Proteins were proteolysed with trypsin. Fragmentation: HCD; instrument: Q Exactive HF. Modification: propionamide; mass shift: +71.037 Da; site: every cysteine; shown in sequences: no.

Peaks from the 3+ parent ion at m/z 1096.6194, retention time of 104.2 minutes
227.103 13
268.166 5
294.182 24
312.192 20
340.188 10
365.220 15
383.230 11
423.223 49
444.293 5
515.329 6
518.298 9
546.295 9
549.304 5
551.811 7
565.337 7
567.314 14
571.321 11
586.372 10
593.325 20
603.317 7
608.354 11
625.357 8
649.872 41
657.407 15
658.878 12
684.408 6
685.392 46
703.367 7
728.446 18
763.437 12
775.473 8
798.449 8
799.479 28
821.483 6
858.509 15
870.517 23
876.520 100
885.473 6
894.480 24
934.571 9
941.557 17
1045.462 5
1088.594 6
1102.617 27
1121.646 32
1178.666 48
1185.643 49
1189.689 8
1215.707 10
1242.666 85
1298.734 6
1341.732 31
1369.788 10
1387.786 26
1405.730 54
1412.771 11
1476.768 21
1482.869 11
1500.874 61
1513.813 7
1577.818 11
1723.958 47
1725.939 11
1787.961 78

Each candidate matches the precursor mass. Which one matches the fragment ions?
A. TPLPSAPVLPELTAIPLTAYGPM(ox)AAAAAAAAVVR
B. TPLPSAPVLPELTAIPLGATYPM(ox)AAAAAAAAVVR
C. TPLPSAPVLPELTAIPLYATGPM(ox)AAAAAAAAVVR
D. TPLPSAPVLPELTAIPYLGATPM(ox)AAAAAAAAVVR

Chosen: A (TPLPSAPVLPELTAIPLTAYGPM(ox)AAAAAAAAVVR). Matched fragment ions of the b and y series: 26 for A, 22 for B, 23 for C and 21 for D.

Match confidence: 90%
Ion assignments:
- 444.293: y4
- 515.329: y5
- 586.372: y6
- 657.407: y7
- 728.446: y8
- 799.479: y9
- 870.517: y10
- 941.557: y11
- 1088.594: y12
- 1185.643: y13
- 593.325: y13 2+
- 1242.666: y14
- 1405.730: y15
- 703.367: y15 2+
- 1476.768: y16
- 1577.818: y17
- 1787.961: y19
- 894.480: y19 2+
- 312.192: b3
- 567.314: b6
- 763.437: b8
- 876.520: b9
- 1102.617: b11
- 1215.707: b12
- 1387.786: b14
- 1500.874: b15
- 1121.646: y13-CH4SO
- 1178.666: y14-CH4SO
- 1341.732: y15-CH4SO
- 1412.771: y16-CH4SO
- 1513.813: y17-CH4SO
- 1723.958: y19-CH4SO
- 885.473: y19-H2O 2+
- 294.182: b3-H2O
- 549.304: b6-H2O
- 858.509: b9-H2O
- 1298.734: b13-H2O
- 1369.788: b14-H2O
- 1482.869: b15-H2O
- 227.103: internal-PE
- 268.166: internal-APV
- 340.188: internal-LPE
- 383.230: internal-TAIP
- 546.295: internal-PLTAY
- 565.337: internal-PSAPVL
- 603.317: internal-PLTAYG
- 625.357: internal-PELTAI